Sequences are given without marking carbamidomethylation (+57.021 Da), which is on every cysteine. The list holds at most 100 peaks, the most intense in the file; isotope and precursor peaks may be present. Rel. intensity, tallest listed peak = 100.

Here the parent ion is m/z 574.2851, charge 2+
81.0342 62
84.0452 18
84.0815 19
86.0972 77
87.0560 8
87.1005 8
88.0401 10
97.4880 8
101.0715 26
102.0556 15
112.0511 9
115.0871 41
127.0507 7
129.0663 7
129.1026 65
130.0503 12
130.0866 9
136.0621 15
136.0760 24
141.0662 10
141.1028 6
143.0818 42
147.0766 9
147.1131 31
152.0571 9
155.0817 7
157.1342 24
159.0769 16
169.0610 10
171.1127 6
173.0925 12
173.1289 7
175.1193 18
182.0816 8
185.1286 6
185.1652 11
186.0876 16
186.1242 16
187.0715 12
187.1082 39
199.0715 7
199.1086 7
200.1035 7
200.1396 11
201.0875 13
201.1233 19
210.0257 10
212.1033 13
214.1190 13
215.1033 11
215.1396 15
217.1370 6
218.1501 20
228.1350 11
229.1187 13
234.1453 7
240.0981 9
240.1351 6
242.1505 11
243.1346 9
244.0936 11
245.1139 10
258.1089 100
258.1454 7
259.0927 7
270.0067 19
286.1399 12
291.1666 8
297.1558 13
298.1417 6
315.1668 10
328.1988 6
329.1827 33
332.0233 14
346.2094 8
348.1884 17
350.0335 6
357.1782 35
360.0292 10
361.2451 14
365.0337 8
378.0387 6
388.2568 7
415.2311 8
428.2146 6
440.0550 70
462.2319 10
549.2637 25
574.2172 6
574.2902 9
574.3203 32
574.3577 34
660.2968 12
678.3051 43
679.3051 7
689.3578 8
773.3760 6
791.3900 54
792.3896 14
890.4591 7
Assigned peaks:
147.1131 y1+ +K
234.1453 y2+ +S
291.1666 y3+ +G
348.1884 y4+ +G
462.2319 y5+ +N
549.2637 y6+ +S
678.3051 y7+ +E
791.3900 y8+ +I
890.4591 y9+ +V
129.0663 b2+ +AG
258.1089 b3+ +E
357.1782 b4+ +V
129.1026 y1-H2O+
130.0866 y1-NH3+
660.2968 y7-H2O+
773.3760 y8-H2O+
240.0981 b3-H2O+
101.0715 a2+
329.1827 a4+
286.1399 int(GEV)
84.0452 immonium E-H2O
84.0815 immonium K-NH3
86.0972 immonium L/I
87.0560 immonium N
102.0556 immonium E
87.1005 immonium L/I iso1
679.3051 y7+ iso1
792.3896 y8+ iso1
Possible identities: {"AGEVIESNGGSK": "99%"}
Modified residues: none; Monoisotopic mass: 1146.5517 Da; Precursor mass error: +3.5 ppm; Neutral mass: 1146.556 Da; Cleavage: one end was not made by the enzyme; Order taken from the database: A1-G2

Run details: Conditions of this sample: organism: Montipora capitata; material: coral tissue and skeletal matrix. Digestion: trypsin. The peptide ions were fragmented by HCD; the mass spectrometer was Q Exactive.